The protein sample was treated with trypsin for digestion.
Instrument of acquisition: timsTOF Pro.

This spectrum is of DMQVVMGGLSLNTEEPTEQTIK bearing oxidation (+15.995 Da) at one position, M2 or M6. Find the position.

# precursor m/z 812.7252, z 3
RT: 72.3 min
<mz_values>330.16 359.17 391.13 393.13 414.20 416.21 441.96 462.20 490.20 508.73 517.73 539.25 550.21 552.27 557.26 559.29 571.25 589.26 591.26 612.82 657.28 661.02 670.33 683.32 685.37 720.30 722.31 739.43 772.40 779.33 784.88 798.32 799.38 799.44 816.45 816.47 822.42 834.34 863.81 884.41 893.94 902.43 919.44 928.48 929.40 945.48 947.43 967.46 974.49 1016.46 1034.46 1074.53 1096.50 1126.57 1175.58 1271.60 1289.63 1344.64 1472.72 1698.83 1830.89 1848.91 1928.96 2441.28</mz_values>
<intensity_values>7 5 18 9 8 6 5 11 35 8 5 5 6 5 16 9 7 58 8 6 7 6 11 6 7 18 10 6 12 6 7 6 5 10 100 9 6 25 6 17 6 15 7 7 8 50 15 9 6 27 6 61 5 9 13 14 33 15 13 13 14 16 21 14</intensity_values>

Modification at M2 explains b3+ at 391.13, b4+ at 490.20 and b5+ at 589.26; modification at M6 does not. site: M2 | peptide: DM[Oxidation]QVVMGGLSLNTEEPTEQTIK.

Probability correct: 0.99
Peak labels:
m/z 816.45: y7+
m/z 945.48: y8+
m/z 1074.53: y9+
m/z 1175.58: y10+
m/z 1289.63: y11+
m/z 391.13: b3+
m/z 490.20: b4+
m/z 589.26: b5+
m/z 720.30: b6+
m/z 834.34: b8+
m/z 947.43: b9+
m/z 1034.46: b10+
m/z 1271.60: y11-H2O+
m/z 1472.72: y13-NH3+
m/z 1698.83: y16-H2O+
m/z 1830.89: y17-NH3+
m/z 1928.96: y18-H2O+
m/z 571.25: b5-H2O+
m/z 1016.46: b10-H2O+
m/z 1344.64: b13-H2O+
m/z 462.20: a4+
m/z 919.44: a9+
m/z 359.17: int(MGGL)
m/z 416.21: int(SLNT)
m/z 557.26: int(PTEQT)